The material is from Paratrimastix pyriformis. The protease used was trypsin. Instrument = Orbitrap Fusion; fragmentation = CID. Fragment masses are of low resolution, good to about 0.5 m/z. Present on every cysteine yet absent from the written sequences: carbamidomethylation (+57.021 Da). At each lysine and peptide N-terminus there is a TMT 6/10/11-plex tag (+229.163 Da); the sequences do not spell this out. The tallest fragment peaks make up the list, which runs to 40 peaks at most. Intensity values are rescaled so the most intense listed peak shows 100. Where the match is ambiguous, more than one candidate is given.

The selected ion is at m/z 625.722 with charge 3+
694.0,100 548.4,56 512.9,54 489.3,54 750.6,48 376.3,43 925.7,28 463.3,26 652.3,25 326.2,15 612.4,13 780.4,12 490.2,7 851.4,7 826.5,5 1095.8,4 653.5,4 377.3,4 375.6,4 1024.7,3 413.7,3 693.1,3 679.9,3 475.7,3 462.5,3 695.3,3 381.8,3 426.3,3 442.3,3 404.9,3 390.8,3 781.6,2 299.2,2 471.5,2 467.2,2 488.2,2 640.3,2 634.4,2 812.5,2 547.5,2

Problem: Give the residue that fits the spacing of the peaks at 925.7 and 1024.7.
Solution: The gap equals 99.0 and corresponds to valine (V), which has a residue mass of 99.1.

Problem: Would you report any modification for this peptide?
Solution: No modification to report.

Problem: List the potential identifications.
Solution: IVPTWVVAQYLK
Confidence: confident, 99%

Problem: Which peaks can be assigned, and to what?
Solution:
* 376.3 = y1
* 489.3 = y2
* 652.3 = y3
* 780.4 = y4
* 390.8 = y4^2+
* 851.4 = y5
* 426.3 = y5^2+
* 475.7 = y6^2+
* 442.3 = b2
* 826.5 = b5
* 925.7 = b6
* 463.3 = b6^2+
* 1024.7 = b7
* 512.9 = b7^2+
* 1095.8 = b8
* 548.4 = b8^2+
* 694.0 = b10^2+
* 750.6 = b11^2+
* 471.5 = y2-H2O
* 612.4 = b9^2+ or a4
* 377.3 = y1 isotope
* 490.2 = y2 isotope
* 653.5 = y3 isotope